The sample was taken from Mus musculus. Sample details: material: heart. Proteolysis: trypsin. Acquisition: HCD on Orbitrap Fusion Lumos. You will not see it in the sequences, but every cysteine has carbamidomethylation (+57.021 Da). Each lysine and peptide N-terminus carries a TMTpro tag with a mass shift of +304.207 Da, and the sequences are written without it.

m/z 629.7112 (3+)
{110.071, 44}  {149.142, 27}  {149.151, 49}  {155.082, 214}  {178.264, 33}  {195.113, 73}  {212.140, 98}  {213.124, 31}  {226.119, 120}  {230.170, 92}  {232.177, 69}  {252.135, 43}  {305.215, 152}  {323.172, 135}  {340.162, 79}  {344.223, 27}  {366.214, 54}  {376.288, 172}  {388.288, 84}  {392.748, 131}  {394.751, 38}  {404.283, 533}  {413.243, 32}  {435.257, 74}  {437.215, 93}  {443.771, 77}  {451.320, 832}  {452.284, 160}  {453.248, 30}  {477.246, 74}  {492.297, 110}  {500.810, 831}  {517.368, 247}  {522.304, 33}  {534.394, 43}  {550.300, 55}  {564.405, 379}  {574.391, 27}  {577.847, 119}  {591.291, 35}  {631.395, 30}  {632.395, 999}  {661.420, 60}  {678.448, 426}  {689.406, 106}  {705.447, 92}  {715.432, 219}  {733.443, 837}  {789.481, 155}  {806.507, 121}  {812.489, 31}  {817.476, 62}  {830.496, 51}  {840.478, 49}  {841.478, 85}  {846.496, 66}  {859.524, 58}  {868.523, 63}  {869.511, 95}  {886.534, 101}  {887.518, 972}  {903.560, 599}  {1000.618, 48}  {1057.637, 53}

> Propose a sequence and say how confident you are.
VLDTPGPPQNLK
Est. probability: 99%

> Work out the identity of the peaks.
y1 451.320, y2 564.405, y3 678.448, y4 806.507, y5 903.560, y5^2+ 452.284, y6 1000.618, y6^2+ 500.810, y7 1057.637, y8^2+ 577.847, b1 404.283, b2 517.368, b3 632.395, b4 733.443, b5 830.496, b6 887.518, y3-NH3 661.420, y4-NH3 789.481, y5-NH3 886.534, y5-NH3^2+ 443.771, y6-NH3^2+ 492.297, b4-H2O 715.432, b5-H2O 812.489, b6-H2O 869.511, a1 376.288, a4 705.447, a6 859.524, int. PG 155.082, int. PP 195.113, int. PQ 226.119, int. PGP 252.135, int. PPQ 323.172, int. PQN 340.162, int. PPQN 437.215, int. PQNL 453.248, int. PGPPQ 477.246, int. PPQNL 550.300, int. PGPPQN 591.291, tag ion 305.215

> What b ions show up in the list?
b1, b2, b3, b4, b5 and b6.

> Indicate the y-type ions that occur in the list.
y1, y2, y3, y4, y5, y6, y7 and y8.

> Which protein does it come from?
Titin (Ttn, A2ASS6), residues 23737 to 23748.